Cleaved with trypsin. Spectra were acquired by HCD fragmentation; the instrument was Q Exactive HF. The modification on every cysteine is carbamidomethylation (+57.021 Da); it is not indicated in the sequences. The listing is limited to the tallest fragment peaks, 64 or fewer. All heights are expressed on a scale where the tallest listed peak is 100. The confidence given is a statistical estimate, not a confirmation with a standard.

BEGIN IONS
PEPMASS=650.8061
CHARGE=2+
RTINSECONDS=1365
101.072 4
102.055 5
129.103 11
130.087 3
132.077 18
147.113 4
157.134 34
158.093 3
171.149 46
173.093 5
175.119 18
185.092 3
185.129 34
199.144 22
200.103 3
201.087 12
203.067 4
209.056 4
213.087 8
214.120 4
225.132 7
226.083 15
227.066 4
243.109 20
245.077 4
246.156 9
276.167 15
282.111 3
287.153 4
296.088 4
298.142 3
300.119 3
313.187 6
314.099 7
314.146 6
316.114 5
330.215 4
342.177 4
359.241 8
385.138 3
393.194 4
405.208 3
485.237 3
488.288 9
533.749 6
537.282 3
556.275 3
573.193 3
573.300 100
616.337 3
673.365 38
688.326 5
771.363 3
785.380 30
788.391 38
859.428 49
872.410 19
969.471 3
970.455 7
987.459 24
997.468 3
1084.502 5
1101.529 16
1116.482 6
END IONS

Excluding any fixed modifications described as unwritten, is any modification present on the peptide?
Negative.

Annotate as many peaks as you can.
175.12 y1 +R, 276.17 y2 +T, 405.21 y3 +E, 573.30 y5 +PA, 688.33 y6 +D, 785.38 y7 +P, 393.19 y7 2+, 872.41 y8 +S, 1116.48 y10 +ED, 185.13 b2 +LA, 158.09 y1-NH3, 556.28 y5-NH3, 157.13 a2, 282.11 internal DSP-H2O, 298.14 internal PAE, 300.12 internal DSP, 316.11 internal AED, 102.06 E immonium

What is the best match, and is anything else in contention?
LAEDSPDPAETR (prob. 0.99)
Apparently also in the isolation window: VVNQADGQELAR [z=2] - 199.14 b2, 246.16 y2, 313.19 b3, 359.24 y3, 673.37 y6, 788.39 y7, 859.43 y8, 1101.53 y10